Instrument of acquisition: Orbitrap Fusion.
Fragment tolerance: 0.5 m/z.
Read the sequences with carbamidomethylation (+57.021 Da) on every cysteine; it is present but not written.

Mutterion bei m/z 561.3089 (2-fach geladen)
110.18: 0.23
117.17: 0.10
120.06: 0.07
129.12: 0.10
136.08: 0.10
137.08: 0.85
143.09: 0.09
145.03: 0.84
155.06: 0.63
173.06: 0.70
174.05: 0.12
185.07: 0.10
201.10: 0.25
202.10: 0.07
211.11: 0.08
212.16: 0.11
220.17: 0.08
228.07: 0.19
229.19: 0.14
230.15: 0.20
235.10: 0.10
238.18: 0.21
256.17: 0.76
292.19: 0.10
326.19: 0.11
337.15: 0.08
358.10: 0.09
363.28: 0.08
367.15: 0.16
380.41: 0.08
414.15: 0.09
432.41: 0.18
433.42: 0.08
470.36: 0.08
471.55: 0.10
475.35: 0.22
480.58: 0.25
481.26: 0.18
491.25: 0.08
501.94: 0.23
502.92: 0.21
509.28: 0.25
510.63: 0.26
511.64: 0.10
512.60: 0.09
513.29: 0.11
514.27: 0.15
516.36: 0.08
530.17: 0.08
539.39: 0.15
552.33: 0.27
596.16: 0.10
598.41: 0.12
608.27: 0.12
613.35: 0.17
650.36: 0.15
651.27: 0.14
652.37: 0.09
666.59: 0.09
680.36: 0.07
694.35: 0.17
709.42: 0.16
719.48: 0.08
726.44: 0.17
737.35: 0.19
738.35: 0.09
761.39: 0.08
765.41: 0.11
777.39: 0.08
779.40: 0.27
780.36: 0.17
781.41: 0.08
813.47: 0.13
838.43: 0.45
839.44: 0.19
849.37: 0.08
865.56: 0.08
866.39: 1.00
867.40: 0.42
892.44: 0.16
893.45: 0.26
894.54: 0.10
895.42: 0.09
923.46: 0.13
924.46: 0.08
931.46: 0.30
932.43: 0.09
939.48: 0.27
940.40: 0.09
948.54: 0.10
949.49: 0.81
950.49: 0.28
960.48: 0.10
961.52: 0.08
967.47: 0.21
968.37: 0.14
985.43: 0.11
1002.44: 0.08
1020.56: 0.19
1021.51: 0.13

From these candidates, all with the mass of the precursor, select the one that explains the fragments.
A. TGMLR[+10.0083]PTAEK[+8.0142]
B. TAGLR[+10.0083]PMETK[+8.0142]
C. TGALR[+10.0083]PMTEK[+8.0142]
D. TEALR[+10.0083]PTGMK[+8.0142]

The answer is B. b and y ions with a match: 7 for A, 17 for B, 12 for C and 5 for D.

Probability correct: 99%
Identified fragments: b8 866.39, y1-H2O 137.08, a2 145.03, y8 949.49, y2 256.17, b2 173.06, y1 155.06, b8 M+1 867.40, precursor-H2O 2+ 552.33, y6 779.40, b5 509.28, b9 967.47, y2-H2O 238.18, b3 230.15, b7 737.35, y9 1020.56, y5 613.35, y6 M+1 780.36, y3-H2O 367.15, y7 892.44, b9 M+1 968.37, y9 M+1 1021.51, b3-H2O 212.16, b7 M+1 738.35, b8-NH3 849.37, y6-H2O 761.39, b5-H2O 491.25, b7-H2O 719.48, y9-H2O 1002.44, y4 516.36